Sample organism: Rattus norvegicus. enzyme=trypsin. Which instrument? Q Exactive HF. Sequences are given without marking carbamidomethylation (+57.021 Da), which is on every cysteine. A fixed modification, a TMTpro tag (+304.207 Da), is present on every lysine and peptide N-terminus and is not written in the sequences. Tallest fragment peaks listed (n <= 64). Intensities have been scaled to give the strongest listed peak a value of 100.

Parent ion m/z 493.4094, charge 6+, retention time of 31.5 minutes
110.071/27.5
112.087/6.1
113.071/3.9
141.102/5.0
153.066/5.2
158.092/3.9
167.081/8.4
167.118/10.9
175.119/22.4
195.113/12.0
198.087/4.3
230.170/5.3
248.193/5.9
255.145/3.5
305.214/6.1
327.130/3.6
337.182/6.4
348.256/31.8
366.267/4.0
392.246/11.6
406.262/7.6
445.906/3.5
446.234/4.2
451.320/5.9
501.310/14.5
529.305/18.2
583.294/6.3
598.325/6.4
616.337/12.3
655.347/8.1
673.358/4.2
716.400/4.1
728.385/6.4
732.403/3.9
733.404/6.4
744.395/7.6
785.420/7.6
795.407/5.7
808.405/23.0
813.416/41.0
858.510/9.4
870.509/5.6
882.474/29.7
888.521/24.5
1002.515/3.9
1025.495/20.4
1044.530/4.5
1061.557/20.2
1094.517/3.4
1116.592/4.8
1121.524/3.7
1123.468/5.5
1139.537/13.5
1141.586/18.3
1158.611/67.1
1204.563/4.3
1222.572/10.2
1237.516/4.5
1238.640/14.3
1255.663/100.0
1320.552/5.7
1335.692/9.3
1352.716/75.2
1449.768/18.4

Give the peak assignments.
  175.119 y1 +R
  583.294 y5
  808.405 y7 +PQ
  1061.557 y9 +PR
  1158.611 y10 +P
  1255.663 y11 +P
  1352.716 y12 +P
  1449.768 y13 +P
  392.246 b1 +S
  529.305 b2 +H
  616.337 b3 +S
  673.358 b4 +G
  337.182 b4(2+)
  744.395 b5 +A
  1123.468 b8 +S(+79.97)PD
  1237.516 b9 +N
  158.092 y1-NH3
  1044.530 y9-NH3
  1141.586 y10-NH3
  1238.640 y11-NH3
  1335.692 y12-NH3
  598.325 b3-H2O
  655.347 b4-H2O
  813.416 b6-H3PO4
  1025.495 b8-H3PO4
  1139.537 b9-H3PO4
  1320.552 b10-H2O
  501.310 a2
  716.400 a5
  167.118 internal PP-CO
  195.113 internal PP
  327.130 internal PDN
  110.071 imm H
  112.087 imm R-NH3
  305.214 intact tag

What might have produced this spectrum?
SHSGAS(+79.97)PDNTAPPPPPPRPQPSHSR
Conf.: high

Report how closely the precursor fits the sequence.
Taking 493.4091 as the calculated m/z, the error equals +0.6 ppm.

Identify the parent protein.
RALBP1 associated Eps domain containing 1 (Reps1, A0ABK0LDV5), residues 535 to 559 (not unique: other genes encoding it, 1).

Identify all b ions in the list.
b1, b2, b3, b4, b5, b8 and b9.

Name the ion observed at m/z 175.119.
The ion y1 accounts for m/z 175.119: the last residue (R), charge 1+.